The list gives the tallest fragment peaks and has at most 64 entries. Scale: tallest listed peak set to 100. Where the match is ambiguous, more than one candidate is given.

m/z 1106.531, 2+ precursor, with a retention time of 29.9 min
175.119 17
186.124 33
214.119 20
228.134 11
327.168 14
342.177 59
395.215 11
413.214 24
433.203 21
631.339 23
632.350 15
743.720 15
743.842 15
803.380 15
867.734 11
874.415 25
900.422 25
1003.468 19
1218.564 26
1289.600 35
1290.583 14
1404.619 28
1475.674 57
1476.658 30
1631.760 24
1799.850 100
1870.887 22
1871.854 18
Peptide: NVQAPAGVADASQEAGDVVEER
ID confidence: 99%
Modified residues: none
Calculated monoisotopic mass: 2211.0404 Da
Explained intensity: 80%
Bond coverage: 14 of 21
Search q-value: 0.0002
Measured neutral mass: 2211.047 Da
Annotation: y1 at 175.119; y3 at 433.203; y5 at 631.339; y7 at 803.380; y8 at 874.415; y9 at 1003.468; y11 at 1218.564; y12 at 1289.600; y13 at 1404.619; y14 at 1475.674; y16 at 1631.760; y18 at 1799.850; y18++ at 900.422; y19 at 1870.887; b2 at 214.119; b3 at 342.177; b4 at 413.214; a2 at 186.124; internal VQ at 228.134

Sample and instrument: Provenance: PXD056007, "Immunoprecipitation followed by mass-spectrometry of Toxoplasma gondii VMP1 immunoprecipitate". Sample origin: Toxoplasma gondii RH. Conditions of this sample: strain: RH TIR1; material: tachyzoites grown in human foreskin fibroblasts; genotype: VMP1 auxin-inducible degron, HA-tagged; treatment: no auxin (IAA); time: 48 h post-infection; extract: anti-HA immunoprecipitate. Proteolytic enzyme: trypsin. For these measurements the instrument was Q Exactive HF and fragmentation was done by HCD.